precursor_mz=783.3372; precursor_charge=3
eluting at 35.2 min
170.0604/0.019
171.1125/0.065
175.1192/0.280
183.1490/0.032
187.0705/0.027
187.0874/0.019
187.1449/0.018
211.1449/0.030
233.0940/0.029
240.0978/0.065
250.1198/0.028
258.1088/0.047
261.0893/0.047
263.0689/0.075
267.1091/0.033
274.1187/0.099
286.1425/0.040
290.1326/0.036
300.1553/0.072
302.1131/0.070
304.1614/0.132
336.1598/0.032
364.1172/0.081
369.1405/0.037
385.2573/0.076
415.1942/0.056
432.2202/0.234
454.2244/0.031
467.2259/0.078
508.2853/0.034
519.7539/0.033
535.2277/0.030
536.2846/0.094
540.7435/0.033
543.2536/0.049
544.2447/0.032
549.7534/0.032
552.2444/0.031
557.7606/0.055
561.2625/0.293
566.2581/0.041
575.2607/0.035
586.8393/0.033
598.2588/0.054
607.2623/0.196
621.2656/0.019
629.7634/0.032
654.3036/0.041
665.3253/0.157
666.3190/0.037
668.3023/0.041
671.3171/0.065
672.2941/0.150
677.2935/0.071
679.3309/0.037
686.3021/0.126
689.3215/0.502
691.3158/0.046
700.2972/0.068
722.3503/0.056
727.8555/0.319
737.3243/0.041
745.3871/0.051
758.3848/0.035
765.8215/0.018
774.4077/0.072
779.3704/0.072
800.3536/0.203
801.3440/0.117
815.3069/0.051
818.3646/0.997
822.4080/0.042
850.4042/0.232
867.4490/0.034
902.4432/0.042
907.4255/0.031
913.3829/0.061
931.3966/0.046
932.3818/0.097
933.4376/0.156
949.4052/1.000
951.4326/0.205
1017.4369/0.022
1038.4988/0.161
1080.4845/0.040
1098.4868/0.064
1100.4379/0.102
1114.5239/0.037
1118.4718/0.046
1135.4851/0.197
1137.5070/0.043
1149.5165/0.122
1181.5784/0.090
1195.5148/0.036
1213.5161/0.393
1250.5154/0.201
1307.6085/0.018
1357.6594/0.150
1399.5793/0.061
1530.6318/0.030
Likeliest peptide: IGEVHEGGATM[Oxidation]DWMEQEQER
Match probability: 99%
Mods: oxidation on M11 | Chemical formula: C96H146N28O37S2 | Calculated mass: 2346.9845 Da | Protein: Elongation factor G (fusA, Q0RRS4) | Position in protein: 42-61 | Protein's organism: Frankia alni
Peak annotations: 175.1192 y1, 304.1614 y2, 432.2202 y3, 561.2625 y4, 689.3215 y5, 818.3646 y6, 949.4052 y7, 1135.4851 y8, 1250.5154 y9, 171.1125 b2, 300.1553 b3, 536.2846 b5, 665.3253 b6, 722.3503 b7, 779.3704 b8, 850.4042 b9, 1098.4868 b11, 549.7534 b11++, 1213.5161 b12, 607.2623 b12++, 700.2972 b13++, 1530.6318 b14, 765.8215 b14++, 415.1942 y3-NH3, 543.2536 y4-H2O, 671.3171 y5-H2O, 672.2941 y5-NH3, 336.1598 y5-H2O++, 800.3536 y6-H2O, 801.3440 y6-NH3, 931.3966 y7-H2O, 932.3818 y7-NH3, 933.4376 b10-H2O, 467.2259 b10-H2O++, 1080.4845 b11-H2O, 540.7435 b11-H2O++, 1149.5165 b12-CH4SO, 1195.5148 b12-H2O, 598.2588 b12-H2O++, 508.2853 a5, 822.4080 a9, 187.0705 GE internal, 233.0940 ME-CO internal, 240.0978 EQ-H2O internal, 258.1088 EQ internal, 261.0893 ME internal, 263.0689 M[Oxidation]D internal, 267.1091 HE internal, 274.1187 DW-CO internal, 286.1425 GEV internal, 302.1131 DW internal, 364.1172 TM[Oxidation]D internal

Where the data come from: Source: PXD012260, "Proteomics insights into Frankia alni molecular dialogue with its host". The sample is from Frankia alni ACN14a. Conditions of this sample: strain: ACN14a. Protein cleavage by trypsin. These spectra were measured on Q Exactive.